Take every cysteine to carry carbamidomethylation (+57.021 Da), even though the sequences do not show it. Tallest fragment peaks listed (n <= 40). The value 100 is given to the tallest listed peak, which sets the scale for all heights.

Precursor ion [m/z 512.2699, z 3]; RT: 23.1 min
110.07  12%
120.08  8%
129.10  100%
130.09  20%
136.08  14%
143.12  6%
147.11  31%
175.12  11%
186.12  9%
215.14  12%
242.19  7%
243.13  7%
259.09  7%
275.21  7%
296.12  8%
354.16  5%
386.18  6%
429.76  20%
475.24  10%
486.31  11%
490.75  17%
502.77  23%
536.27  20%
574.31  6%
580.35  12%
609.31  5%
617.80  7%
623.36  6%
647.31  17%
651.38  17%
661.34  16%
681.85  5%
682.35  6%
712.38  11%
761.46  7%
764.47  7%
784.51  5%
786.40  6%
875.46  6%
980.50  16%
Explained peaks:
y1 175.12
y4 486.31
y5 623.36
y8 980.50
y8^2 490.75
y11^2 647.31
b2 242.19
y3-H2O^2 186.12
imm H 110.07
Top candidate: LKPSEPMEHPITR
How sure: 0.90
Formula: C67H111N19O20S
Precursor mass error: -6.2 ppm
Share of listed intensity explained: 20%
Bonds covered: 5 of 12
Neutral mass: 1533.788 Da

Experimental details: Organism of origin: Nasonia vitripennis. Digest: trypsin. The instrument was Q Exactive HF.